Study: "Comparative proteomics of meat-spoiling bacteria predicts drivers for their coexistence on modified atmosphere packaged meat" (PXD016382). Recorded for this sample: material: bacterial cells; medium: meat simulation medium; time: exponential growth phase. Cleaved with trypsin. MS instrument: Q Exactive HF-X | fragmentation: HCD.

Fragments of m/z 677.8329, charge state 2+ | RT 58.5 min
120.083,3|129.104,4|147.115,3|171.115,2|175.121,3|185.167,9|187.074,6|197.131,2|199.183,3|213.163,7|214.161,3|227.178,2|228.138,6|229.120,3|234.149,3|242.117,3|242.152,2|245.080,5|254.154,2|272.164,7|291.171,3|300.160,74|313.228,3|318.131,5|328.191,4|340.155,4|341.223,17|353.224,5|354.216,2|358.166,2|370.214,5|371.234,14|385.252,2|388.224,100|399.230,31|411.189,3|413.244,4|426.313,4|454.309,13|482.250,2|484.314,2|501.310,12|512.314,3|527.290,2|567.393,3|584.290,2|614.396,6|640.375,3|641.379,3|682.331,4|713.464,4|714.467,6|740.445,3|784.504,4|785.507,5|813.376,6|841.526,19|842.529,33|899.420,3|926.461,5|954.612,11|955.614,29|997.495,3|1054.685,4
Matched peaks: {"147.12": "y1", "482.25": "y4", "682.33": "y6", "813.38": "y7", "926.46": "y8", "997.50": "y9", "245.08": "b2", "358.17": "b3", "129.10": "y1-H2O", "340.16": "b3-H2O", "411.19": "b4-H2O", "120.08": "imm. F"}
Shortlist:
- EDLALMAEMGFK	fairly high, 90%
Mods: none
Monoisotopic mass: 1353.6309 Da
Mass error: +15.0 ppm
Bonds covered: 7 of 11
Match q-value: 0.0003
Order taken from the database: E1-D2, A7-E8, M9-F11